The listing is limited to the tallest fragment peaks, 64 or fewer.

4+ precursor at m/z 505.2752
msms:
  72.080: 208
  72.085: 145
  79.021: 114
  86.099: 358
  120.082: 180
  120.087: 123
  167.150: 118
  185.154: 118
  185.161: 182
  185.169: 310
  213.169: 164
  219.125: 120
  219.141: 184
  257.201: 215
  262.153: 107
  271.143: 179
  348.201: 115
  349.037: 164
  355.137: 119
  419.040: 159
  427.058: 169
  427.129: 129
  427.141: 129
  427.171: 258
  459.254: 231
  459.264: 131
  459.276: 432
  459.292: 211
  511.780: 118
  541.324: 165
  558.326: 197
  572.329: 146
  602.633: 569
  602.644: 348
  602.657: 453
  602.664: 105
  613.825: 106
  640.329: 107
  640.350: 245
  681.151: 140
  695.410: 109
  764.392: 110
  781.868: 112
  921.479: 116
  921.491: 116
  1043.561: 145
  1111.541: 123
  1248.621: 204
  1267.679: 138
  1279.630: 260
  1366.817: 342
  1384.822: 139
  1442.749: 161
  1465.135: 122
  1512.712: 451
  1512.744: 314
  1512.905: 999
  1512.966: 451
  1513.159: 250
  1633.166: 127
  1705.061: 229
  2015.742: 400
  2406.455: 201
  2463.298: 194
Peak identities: y5 = 459.264; y6 +V = 558.326; y7(2+) +H = 348.201; y9 +PE = 921.491; y10(2+) +T = 511.780; y12(2+) +GF = 613.825; y16(3+) = 602.644; y17(3+) +L = 640.329; b12-H2O = 1442.749; Imm-V = 72.080; Imm-L/I = 86.099; Imm-F = 120.082
Proposed peptides:
1. VLFREFGFTPEHVAAAAR, high, 90%
Mods: none | Elemental formula: C94H140N26O24 | Theoretical neutral mass: 2017.0534 Da | Precursor error: +9.1 ppm | Matched intensity: 16% | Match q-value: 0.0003 | Observed mass: 2017.072 Da | Order not shown by the fragments: F3-F6, G7-F8, P10-E11, A14-R18

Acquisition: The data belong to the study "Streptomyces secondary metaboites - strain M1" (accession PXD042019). Taxon: Streptomyces globisporus. Conditions of this sample: strain: M1 (rhizosphere isolate); material: mycelium (intracellular proteins); time: 3 days; extract: tryptic/Lys-C peptides of TCA-precipitated protein. Digestion was done with trypsin. The spectra were recorded on TripleTOF 5600.